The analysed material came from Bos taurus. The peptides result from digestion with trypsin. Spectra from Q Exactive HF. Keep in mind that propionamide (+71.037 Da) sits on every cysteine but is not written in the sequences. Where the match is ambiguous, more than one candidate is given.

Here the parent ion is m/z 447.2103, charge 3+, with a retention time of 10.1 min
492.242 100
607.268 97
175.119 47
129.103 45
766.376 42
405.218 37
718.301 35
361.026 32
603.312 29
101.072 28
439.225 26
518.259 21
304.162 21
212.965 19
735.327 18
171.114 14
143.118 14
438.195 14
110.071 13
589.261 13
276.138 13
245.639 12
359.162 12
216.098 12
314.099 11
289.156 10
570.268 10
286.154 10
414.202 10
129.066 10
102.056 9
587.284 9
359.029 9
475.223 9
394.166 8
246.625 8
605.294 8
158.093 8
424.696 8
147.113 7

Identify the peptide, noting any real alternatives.
- M[+15.9949]KELSQDSTER (almost certain)

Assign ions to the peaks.
- 101.072: immonium Q
- 102.056: immonium E
- 158.093: y1-NH3+
- 175.119: y1+
- 216.098: SQ internal
- 246.625: y4++
- 276.138: b2+
- 286.154: y2-H2O+
- 304.162: y2+
- 359.162: y6-H2O++
- 424.696: b7++
- 492.242: y4+
- 587.284: b5-H2O+
- 589.261: y5-H2O+
- 605.294: b5+
- 607.268: y5+
- 718.301: y6-NH3+
- 735.327: y6+

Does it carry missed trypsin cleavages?
1, namely after K2.